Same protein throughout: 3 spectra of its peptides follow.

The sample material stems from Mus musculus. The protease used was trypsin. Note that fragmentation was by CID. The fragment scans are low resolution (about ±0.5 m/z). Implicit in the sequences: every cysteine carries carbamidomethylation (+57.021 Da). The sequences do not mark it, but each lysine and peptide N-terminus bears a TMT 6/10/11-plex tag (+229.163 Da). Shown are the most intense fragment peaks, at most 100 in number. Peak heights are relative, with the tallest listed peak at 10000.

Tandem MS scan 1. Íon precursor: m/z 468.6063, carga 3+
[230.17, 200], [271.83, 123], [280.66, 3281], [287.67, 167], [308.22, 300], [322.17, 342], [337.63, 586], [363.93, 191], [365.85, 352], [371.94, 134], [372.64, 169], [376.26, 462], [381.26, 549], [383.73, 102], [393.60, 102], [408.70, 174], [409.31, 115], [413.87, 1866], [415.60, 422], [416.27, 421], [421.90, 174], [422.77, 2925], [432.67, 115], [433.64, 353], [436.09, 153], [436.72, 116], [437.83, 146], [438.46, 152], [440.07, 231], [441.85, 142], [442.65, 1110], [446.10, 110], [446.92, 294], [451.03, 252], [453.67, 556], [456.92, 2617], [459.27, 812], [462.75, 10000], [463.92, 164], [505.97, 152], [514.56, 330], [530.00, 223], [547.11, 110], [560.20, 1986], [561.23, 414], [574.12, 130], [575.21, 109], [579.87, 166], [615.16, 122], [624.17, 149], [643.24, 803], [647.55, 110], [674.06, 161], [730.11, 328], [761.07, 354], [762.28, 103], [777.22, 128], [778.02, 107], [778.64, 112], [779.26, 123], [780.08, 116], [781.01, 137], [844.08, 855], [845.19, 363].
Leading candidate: HYISNPSK
P(correct): 0.98
Runners-up: -
Annotated peaks: y3^2 = 280.66, b3^2 = 322.17, y4^2 = 337.63, b4^2 = 365.85, y1 = 376.26, y5^2 = 381.26, b5^2 = 422.77, p-H2O^3 = 462.75, b7^2 = 514.56, b2 = 530.00, y3 = 560.20, y3 13C = 561.23, b3 = 643.24, b4 = 730.11, y5 = 761.07, b5 = 844.08, b5 13C = 845.19

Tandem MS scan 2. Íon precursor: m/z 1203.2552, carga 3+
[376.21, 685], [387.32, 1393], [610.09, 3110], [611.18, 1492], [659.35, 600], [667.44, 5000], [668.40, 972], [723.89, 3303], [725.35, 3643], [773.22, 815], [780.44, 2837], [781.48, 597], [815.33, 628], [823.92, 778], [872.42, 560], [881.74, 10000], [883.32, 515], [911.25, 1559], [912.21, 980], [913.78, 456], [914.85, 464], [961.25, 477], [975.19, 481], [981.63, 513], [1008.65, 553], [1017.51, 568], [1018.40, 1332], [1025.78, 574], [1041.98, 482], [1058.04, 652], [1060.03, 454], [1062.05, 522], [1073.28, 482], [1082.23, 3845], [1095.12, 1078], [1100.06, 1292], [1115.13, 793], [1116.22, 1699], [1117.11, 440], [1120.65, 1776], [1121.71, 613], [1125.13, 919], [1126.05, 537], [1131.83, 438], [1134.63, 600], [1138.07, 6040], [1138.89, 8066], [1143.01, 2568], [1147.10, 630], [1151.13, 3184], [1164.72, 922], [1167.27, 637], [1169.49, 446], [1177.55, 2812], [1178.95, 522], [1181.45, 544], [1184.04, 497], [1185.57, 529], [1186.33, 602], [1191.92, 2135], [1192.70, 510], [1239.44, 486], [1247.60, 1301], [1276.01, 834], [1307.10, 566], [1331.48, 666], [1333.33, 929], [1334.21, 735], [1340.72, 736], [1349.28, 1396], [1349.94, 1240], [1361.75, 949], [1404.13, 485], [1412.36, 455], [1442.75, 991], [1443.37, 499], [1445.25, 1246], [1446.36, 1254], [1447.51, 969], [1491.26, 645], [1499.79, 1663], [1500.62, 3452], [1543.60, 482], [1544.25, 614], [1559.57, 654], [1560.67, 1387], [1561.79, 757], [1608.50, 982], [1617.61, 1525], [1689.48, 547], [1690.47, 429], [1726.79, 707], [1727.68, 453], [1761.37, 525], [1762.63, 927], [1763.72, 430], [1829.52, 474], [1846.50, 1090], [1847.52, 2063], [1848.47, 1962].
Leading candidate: KADMANEDLLSDGTNENESGFWDSFK
P(correct): 0.99
Runners-up: -
Annotated peaks: y1 = 376.21, b3^2 = 387.32, y3 = 610.09, y3 13C = 611.18, b8^2 = 667.44, b9^2 = 723.89, y4 = 725.35, b3 = 773.22, b10^2 = 780.44, b11^2 = 823.92, b12^2 = 881.74, y5 = 911.25, y5 13C = 912.21, b15^2 = 1017.51, b16^2 = 1082.23, y18^2 = 1138.07, b17^2 = 1138.89, b20^2 = 1276.01, y9 = 1331.48, b8 = 1333.33, b8 13C = 1334.21, b21^2 = 1349.28, b9 = 1446.36, b9 13C = 1447.51, b23^2 = 1499.79, b10 = 1559.57, y14 = 1846.50

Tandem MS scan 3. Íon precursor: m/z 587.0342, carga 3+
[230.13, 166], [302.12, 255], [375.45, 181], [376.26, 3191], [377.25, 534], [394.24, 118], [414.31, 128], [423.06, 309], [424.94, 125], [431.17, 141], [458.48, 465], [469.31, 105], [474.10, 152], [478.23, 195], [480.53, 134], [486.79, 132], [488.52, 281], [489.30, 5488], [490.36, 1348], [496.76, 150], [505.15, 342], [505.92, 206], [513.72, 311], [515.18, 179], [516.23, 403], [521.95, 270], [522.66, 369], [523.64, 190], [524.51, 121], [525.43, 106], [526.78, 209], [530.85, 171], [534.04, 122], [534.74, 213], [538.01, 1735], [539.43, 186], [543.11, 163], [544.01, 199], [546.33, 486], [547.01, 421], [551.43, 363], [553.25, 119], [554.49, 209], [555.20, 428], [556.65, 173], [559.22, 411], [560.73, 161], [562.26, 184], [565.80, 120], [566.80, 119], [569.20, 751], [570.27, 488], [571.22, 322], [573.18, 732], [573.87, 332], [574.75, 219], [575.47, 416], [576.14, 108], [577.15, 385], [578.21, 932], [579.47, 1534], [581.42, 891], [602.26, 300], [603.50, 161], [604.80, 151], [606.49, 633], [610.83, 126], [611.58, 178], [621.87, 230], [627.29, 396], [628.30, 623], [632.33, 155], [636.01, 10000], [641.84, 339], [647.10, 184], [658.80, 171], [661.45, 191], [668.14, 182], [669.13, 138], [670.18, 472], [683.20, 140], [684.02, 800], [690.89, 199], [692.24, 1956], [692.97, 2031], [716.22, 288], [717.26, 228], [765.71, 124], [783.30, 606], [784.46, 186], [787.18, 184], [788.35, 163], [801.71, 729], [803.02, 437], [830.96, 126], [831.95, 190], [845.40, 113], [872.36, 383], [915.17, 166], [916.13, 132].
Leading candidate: FLSPLQQNLLK
P(correct): 0.99
Runners-up: -
Annotated peaks: y1 = 376.26, y2 = 489.30, b8^2 = 579.47, p-H2O^3 = 581.42, y10^2 or b10^2 = 692.24

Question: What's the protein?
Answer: UDP-glucose:glycoprotein glucosyltransferase 1 (Uggt1, Q6P5E4).